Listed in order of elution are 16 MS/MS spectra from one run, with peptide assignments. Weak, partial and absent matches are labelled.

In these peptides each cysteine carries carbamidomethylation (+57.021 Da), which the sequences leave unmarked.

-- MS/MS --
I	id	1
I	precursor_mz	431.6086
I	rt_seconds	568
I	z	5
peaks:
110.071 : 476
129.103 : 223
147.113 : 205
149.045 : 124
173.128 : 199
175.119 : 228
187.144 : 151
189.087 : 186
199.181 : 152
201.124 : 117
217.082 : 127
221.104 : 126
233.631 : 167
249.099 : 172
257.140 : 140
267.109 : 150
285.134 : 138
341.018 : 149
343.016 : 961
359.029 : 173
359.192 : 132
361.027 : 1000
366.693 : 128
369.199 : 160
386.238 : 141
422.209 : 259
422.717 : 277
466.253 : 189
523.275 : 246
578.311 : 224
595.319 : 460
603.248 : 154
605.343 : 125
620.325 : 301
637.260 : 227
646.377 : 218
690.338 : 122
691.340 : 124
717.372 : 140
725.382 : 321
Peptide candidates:
  LTVASHEEM[Oxidation]HNTAPPGPGHR, fairly confident, 90%
Calculated mass: 2153.0072 Da
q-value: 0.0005
Peak identities:
m/z 175.119: y1
m/z 369.199: y3
m/z 466.253: y4
m/z 233.631: y4++
m/z 523.275: y5
m/z 620.325: y6
m/z 717.372: y7
m/z 359.192: y7++
m/z 187.144: a2
m/z 110.071: H immonium

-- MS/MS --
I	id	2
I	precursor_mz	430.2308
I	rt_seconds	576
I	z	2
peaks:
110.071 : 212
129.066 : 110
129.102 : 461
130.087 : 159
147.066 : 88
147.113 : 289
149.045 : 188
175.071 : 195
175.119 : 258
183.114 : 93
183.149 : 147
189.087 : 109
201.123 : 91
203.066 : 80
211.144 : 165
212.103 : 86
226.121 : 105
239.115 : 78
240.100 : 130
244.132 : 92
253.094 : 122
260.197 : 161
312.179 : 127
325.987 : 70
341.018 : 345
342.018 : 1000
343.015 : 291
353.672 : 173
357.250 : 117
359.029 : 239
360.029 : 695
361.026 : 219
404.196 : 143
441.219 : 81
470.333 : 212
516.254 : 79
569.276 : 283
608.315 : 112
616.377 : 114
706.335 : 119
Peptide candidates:
  NEASTPLK, fairly confident, 90%
Calculated mass: 858.4447 Da
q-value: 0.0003
Peak identities:
m/z 147.113: y1
m/z 260.197: y2
m/z 357.250: y3
m/z 616.377: y6
m/z 129.102: y1-H2O
m/z 130.087: y1-NH3

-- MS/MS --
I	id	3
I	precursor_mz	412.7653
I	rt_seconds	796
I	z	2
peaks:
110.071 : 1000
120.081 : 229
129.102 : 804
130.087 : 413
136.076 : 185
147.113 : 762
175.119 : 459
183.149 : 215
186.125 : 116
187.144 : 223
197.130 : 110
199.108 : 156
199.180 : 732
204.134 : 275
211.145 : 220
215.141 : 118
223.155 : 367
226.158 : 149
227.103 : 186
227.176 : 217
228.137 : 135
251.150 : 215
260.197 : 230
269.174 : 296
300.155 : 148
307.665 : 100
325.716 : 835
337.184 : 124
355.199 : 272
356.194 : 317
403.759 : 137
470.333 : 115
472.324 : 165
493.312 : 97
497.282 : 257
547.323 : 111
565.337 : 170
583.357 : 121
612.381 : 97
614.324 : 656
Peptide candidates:
  TGVPPLLK, fairly confident, 90%
Calculated mass: 823.5167 Da
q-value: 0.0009
Peak identities:
m/z 147.113: y1
m/z 260.197: y2
m/z 470.333: y4
m/z 355.199: b4
m/z 565.337: b6
m/z 129.102: y1-H2O
m/z 130.087: y1-NH3
m/z 337.184: b4-H2O
m/z 547.323: b6-H2O
m/z 403.759: prec-H2O++

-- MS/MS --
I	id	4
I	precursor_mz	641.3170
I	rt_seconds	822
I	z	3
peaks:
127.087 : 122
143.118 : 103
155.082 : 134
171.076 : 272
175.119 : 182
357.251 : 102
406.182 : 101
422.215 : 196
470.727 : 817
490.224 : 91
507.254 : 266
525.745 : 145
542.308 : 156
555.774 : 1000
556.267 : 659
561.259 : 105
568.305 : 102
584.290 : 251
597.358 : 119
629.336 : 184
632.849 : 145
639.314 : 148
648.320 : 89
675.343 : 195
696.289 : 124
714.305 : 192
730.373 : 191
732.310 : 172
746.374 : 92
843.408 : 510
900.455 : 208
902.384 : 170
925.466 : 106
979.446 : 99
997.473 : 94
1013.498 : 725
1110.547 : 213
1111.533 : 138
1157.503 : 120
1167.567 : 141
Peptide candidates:
  RPEDESPPAAAATSGAAPAR, fairly confident, 90%
Calculated mass: 1920.9290 Da
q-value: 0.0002
Peak identities:
m/z 175.119: y1
m/z 542.308: y6
m/z 629.336: y7
m/z 714.305: b6
m/z 406.182: b7++
m/z 979.446: b9
m/z 490.224: b9++
m/z 525.745: b10++
m/z 561.259: b11++
m/z 696.289: b6-H2O

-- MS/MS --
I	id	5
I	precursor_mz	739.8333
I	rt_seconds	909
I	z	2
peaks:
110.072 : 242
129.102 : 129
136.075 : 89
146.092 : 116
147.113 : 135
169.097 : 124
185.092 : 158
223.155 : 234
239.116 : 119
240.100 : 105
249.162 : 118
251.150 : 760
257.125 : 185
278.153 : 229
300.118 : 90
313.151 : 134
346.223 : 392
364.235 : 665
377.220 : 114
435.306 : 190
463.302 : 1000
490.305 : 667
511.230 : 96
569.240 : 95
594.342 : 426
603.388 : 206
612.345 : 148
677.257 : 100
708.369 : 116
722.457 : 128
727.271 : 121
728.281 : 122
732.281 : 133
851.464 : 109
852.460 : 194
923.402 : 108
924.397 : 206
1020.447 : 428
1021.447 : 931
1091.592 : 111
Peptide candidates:
  TTQQPPEQCDFK, fairly confident, 90%
Calculated mass: 1477.6507 Da
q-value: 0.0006
Peak identities:
m/z 147.113: y1
m/z 569.240: y4
m/z 923.402: y7
m/z 1020.447: y8
m/z 129.102: y1-H2O
m/z 185.092: b2-H2O
m/z 313.151: b3-H2O

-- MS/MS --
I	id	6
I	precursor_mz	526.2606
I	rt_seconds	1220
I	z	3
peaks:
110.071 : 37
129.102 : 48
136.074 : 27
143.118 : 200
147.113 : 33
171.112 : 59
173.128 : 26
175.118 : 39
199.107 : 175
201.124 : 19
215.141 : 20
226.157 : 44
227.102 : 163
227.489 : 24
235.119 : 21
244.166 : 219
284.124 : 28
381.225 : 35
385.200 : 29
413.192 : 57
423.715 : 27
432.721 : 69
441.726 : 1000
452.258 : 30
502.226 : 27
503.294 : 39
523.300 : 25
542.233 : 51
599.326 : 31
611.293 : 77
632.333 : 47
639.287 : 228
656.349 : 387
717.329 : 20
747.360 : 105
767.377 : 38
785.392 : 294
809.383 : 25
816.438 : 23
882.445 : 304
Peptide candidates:
  KNINCSIDESLQR, fairly confident, 90%
Calculated mass: 1575.7675 Da
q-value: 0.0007
Peak identities:
m/z 175.118: y1
m/z 503.294: y4
m/z 632.333: y5
m/z 747.360: y6
m/z 717.329: b6
m/z 452.258: b4-H2O
Probable co-eluting peptide: GLPEGFAHPK, 2+, precursor 526.78. Ions: y1 147.113, b2 171.112, y2 244.166, y3 381.225, y5 599.326, y6 656.349, y7 785.392, y8 882.445

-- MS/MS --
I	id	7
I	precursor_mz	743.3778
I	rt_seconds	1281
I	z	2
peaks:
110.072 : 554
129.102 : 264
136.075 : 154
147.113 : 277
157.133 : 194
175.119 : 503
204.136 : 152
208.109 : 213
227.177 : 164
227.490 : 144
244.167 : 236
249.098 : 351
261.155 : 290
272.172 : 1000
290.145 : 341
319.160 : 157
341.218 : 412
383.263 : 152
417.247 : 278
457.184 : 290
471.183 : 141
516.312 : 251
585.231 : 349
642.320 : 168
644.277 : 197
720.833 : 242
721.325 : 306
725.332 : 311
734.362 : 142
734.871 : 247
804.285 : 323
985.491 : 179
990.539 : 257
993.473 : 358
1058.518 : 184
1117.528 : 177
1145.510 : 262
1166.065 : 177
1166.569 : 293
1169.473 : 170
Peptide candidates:
  QHVKPLFNMEDK, tentative, 60%
Peak identities:
m/z 147.113: y1
m/z 993.473: y8
m/z 129.102: y1-H2O
m/z 249.098: b2-NH3
m/z 734.362: prec-H2O++
m/z 734.871: prec-NH3++
m/z 110.072: H immonium

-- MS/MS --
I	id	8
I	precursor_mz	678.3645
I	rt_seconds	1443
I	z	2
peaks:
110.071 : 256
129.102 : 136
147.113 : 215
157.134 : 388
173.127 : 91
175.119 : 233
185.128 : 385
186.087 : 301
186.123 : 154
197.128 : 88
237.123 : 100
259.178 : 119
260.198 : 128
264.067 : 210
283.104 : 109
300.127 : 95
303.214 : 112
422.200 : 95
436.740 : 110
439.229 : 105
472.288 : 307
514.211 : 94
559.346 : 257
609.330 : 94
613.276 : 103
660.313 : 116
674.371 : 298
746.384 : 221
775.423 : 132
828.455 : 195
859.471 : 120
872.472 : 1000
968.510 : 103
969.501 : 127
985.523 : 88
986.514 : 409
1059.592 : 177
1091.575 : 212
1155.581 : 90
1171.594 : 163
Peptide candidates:
  ALGQNKSHTPFR, fairly confident, 90%
Calculated mass: 1354.7106 Da
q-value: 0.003
Peak identities:
m/z 175.119: y1
m/z 872.472: y7
m/z 436.740: y7++
m/z 986.514: y8
m/z 1171.594: y10
m/z 185.128: b2
m/z 968.510: y8-H2O
m/z 157.134: a2
m/z 186.087: internal-GQ
m/z 300.127: internal-GQN
m/z 110.071: H immonium

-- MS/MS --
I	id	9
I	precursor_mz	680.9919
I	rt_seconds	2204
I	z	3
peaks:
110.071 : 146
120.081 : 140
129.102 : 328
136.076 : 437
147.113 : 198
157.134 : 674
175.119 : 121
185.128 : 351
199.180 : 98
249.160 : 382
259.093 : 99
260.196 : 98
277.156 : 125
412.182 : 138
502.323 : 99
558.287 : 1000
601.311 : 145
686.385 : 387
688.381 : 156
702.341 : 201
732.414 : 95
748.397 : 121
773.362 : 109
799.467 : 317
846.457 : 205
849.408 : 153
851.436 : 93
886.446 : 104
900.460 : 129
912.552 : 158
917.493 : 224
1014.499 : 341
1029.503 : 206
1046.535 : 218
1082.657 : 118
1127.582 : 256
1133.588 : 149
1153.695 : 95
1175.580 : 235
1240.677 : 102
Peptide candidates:
  RPLGTYPDEYFTEEAPR, fairly confident, 90%
Calculated mass: 2039.9589 Da
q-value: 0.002
Peak identities:
m/z 175.119: y1
m/z 702.341: y6
m/z 849.408: y7
m/z 688.381: b6
m/z 900.460: b8
m/z 1029.503: b9
m/z 120.081: F immonium
m/z 136.076: Y immonium
Probable co-eluting peptide: ALEEANTELELK, 2+, precursor 680.35. Ions: y1 147.113, b2 185.128, y2 260.196, y4 502.323, y6 732.414, y7 846.457, y8 917.493, y9 1046.535, y10 1175.580

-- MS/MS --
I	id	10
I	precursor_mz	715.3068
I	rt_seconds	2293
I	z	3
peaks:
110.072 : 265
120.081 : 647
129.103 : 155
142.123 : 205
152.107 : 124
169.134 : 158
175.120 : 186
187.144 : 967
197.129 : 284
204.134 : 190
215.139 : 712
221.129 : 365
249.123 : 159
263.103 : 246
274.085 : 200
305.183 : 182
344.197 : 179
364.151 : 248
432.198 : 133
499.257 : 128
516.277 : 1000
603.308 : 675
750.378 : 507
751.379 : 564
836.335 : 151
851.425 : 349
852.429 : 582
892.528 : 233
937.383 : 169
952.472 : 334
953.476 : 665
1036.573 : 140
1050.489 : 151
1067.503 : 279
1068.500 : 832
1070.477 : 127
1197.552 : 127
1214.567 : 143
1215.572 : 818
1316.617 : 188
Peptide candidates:
  [Acetyl]-ACFLGHDGGIHTSAMDCPR, fairly confident, 90%
Calculated mass: 2142.9034 Da
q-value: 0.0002
Peak identities:
m/z 175.120: y1
m/z 432.198: y3
m/z 836.335: y7
m/z 937.383: y8
m/z 274.085: b2
m/z 1070.477: b10
m/z 110.072: H immonium
m/z 120.081: F immonium

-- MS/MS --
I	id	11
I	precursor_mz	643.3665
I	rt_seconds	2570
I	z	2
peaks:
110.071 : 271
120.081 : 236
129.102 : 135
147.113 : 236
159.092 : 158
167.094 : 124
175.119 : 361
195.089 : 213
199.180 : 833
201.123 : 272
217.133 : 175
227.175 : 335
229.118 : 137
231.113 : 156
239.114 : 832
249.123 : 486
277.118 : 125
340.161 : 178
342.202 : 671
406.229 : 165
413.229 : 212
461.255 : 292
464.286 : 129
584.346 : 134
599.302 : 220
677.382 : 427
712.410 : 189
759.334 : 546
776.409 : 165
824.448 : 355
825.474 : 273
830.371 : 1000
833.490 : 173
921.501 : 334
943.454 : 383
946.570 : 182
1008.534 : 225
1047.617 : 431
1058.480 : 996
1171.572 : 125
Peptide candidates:
  THTLLQQFGLK, confident, 99%
Calculated mass: 1284.7190 Da
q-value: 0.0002
Peak identities:
m/z 147.113: y1
m/z 464.286: y4
m/z 833.490: y7
m/z 946.570: y8
m/z 1047.617: y9
m/z 239.114: b2
m/z 340.161: b3
m/z 129.102: y1-H2O
m/z 1008.534: b9-H2O
m/z 110.071: H immonium
m/z 120.081: F immonium

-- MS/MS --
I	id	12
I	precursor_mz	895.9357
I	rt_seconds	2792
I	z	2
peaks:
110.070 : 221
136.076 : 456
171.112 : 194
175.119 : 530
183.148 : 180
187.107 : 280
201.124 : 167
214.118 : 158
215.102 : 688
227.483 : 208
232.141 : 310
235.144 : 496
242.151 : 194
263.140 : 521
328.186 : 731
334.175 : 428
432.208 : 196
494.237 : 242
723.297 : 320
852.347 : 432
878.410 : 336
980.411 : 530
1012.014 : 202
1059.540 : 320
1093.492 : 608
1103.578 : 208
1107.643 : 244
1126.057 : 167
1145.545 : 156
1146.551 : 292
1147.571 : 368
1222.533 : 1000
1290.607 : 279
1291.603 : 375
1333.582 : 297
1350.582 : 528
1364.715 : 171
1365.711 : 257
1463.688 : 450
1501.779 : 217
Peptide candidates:
  DVILQELQENDTSMR, confident, 99%
Calculated mass: 1789.8516 Da
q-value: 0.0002
Peak identities:
m/z 175.119: y1
m/z 494.237: y4
m/z 852.347: y7
m/z 980.411: y8
m/z 1093.492: y9
m/z 1222.533: y10
m/z 1350.582: y11
m/z 1463.688: y12
m/z 215.102: b2
m/z 328.186: b3
m/z 187.107: a2
m/z 242.151: internal-LQ

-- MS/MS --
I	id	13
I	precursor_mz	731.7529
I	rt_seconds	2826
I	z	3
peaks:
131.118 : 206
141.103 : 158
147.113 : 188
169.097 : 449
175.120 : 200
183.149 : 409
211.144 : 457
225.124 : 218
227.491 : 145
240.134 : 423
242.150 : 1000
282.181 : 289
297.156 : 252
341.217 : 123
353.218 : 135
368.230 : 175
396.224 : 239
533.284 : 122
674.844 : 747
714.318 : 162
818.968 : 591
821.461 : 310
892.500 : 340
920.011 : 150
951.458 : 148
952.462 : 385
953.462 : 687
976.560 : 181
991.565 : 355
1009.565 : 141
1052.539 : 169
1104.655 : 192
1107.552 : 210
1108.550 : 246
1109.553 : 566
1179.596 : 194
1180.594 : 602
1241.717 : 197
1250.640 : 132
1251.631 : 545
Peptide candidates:
  LQITTPGAGLHLVAPHLEGIR, fairly confident, 90%
Calculated mass: 2192.2430 Da
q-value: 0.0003
Peak identities:
m/z 175.120: y1
m/z 821.461: y7
m/z 892.500: y8
m/z 991.565: y9
m/z 1104.655: y10
m/z 1241.717: y11
m/z 818.968: y16++
m/z 920.011: y18++
m/z 976.560: y19++
m/z 242.150: b2
m/z 225.124: b2-NH3
m/z 396.224: internal-PGAGL
m/z 533.284: internal-PGAGLH

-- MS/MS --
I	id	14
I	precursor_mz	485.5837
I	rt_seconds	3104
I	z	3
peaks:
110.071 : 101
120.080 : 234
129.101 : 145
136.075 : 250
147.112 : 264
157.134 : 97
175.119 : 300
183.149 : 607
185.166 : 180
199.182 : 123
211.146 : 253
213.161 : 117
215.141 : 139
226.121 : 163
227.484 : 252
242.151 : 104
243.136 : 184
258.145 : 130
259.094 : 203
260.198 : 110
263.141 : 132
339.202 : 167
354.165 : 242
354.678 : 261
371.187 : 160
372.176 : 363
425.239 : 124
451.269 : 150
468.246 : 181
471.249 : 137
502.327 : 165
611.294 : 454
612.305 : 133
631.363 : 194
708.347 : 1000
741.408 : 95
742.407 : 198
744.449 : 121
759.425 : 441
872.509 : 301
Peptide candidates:
  EELVYLPCIYR, confident, 99%
Calculated mass: 1453.7275 Da
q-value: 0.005
Peak identities:
m/z 175.119: y1
m/z 451.269: y3
m/z 611.294: y4
m/z 708.347: y5
m/z 354.678: y5++
m/z 259.094: b2
m/z 372.176: b3
m/z 471.249: b4
m/z 354.165: b3-H2O
m/z 136.075: Y immonium

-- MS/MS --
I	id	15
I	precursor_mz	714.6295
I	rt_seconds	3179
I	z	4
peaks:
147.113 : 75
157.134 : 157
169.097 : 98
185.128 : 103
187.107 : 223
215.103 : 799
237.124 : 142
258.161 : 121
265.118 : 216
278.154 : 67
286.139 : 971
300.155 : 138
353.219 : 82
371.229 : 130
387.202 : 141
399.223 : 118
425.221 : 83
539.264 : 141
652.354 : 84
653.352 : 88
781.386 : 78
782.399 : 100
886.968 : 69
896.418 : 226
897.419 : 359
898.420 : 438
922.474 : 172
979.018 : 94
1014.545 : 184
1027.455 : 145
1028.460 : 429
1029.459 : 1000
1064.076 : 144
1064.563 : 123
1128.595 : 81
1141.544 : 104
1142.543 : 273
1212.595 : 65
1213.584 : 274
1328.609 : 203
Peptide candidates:
  SQNASLQVAIADAEQRGELALKDAQTK, tentative, 60%
Peak identities:
m/z 147.113: y1
m/z 886.968: y16++
m/z 922.474: y17++
m/z 979.018: y18++
m/z 1014.545: y19++
m/z 1064.076: y20++
Probable co-eluting peptide: VDALMDEINFMK, 2+, precursor 713.34. Ions: b2 215.103, y2 278.154, b3 286.139, b4 399.223, y3 425.221, y4 539.264, y5 652.354, y7 896.418, y8 1027.455

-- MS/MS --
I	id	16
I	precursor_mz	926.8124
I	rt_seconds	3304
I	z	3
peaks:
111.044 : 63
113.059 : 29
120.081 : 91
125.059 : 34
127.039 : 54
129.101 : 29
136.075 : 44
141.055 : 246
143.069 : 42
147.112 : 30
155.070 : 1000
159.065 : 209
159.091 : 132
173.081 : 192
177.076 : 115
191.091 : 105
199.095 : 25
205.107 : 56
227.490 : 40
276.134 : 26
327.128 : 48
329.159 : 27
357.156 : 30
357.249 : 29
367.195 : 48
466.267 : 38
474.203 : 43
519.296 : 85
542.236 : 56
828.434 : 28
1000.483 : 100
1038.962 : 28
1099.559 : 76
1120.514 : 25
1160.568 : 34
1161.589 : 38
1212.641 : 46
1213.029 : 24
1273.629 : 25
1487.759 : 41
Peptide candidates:
  QSGAFLSTSEGLIFQLVGDATHPQFK, fairly confident, 90%
Calculated mass: 2777.4024 Da
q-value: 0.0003
Peak identities:
m/z 147.112: y1
m/z 519.296: y4
m/z 828.434: y7
m/z 1000.483: y9
m/z 1099.559: y10
m/z 1212.641: y11
m/z 1487.759: y13
m/z 129.101: y1-H2O
m/z 327.128: b4-NH3
m/z 474.203: b5-NH3
m/z 1160.568: b12-H2O
m/z 1273.629: b13-H2O
m/z 120.081: F immonium

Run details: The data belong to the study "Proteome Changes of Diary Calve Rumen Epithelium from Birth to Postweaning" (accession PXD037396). Organism: Bos taurus. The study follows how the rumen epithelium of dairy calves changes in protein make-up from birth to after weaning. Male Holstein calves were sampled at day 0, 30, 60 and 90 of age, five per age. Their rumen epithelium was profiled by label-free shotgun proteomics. Experimental condition: strain: Holstein; material: rumen epithelium. Digestion enzyme: trypsin. MS2 spectra: HCD, acquired on Q Exactive HF.